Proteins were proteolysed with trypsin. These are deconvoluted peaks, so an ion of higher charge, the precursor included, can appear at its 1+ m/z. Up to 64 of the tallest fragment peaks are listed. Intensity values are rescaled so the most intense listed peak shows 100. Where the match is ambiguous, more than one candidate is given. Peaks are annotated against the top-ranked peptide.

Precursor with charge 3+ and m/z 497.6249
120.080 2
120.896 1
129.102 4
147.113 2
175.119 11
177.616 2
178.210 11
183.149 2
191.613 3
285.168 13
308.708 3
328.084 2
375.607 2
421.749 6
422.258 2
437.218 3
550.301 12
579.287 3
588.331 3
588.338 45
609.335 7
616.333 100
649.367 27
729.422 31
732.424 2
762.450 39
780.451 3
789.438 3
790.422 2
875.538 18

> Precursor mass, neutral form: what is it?
Evaluating 3 × (m/z − 1.00728) gives 1489.853 Da.

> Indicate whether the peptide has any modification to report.
No modification to report.

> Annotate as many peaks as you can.
y1 175.119; y3 437.218; y4 550.301; y5 649.367; y6 762.450; y7 875.538; b2 285.168; b3++ 191.613; b5 616.333; b6 729.422; b7++ 421.749; a5 588.338; imm. F 120.080

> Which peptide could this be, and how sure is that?
RQPPHLLVLFDR, near certain

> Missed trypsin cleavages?
Yes, 1: after R1.

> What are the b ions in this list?
b2, b3, b5, b6 and b7.

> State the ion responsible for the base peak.
Peak m/z 616.333 -> b5: the first 5 residues (RQPPH), charge 1+.

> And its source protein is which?
Mannosyltransferase (LOC113491820, A0A7E5V926, Trichoplusia ni), residues 444 to 455.